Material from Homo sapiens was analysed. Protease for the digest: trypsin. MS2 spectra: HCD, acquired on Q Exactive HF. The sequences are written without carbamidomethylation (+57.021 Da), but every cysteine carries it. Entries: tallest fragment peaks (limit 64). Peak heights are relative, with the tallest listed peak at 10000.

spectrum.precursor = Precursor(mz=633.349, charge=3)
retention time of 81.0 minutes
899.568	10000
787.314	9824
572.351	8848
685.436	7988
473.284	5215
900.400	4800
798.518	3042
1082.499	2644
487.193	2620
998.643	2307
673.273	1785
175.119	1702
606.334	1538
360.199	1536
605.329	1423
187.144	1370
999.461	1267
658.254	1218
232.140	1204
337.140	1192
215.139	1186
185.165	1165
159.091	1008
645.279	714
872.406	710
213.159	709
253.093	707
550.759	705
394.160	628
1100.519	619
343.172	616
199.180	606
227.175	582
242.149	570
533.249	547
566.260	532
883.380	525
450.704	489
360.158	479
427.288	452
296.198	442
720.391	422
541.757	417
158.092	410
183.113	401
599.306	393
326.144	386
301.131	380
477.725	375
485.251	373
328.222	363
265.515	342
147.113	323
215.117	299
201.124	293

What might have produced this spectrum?
1. HDSFWNLVTILVLQGR | 99%

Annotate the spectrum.
* 899.568 = y8
* 787.314 = b6
* 572.351 = y5
* 685.436 = y6
* 473.284 = y4
* 900.400 = b7
* 798.518 = y7
* 1082.499 = b9-H2O
* 487.193 = b4
* 998.643 = y9
* 673.273 = b5
* 175.119 = y1
* 360.199 = y3
* 187.144 = internal-TI-CO
* 999.461 = b8
* 232.140 = y2
* 337.140 = b5^2
* 215.139 = internal-TI
* 185.165 = internal-LV-CO
* 159.091 = W immonium
* 645.279 = a5
* 872.406 = a7
* 213.159 = internal-LV
* 253.093 = b2
* 550.759 = b9^2
* 394.160 = b6^2
* 1100.519 = b9
* 343.172 = y3-NH3
* 199.180 = internal-IL-CO
* 227.175 = internal-IL
* 242.149 = internal-LQ
* 883.380 = b7-NH3
* 450.704 = b7^2
* 541.757 = b9-H2O^2
* 158.092 = y1-NH3
* 183.113 = internal-VT-H2O
* 301.131 = internal-WN
* 328.222 = internal-TIL
* 201.124 = internal-VT

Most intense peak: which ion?
m/z 899.568 = y8; the last 8 residues (TILVLQGR), charge 1+.

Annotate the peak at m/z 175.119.
The peak at m/z 175.119 is the ion y1, which here means the last residue (R), charge 1+.

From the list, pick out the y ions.
y1, y2, y3, y4, y5, y6, y7, y8 and y9.

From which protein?
Nuclear pore complex protein Nup85 (NUP85, Q9BW27), residues 193 to 208.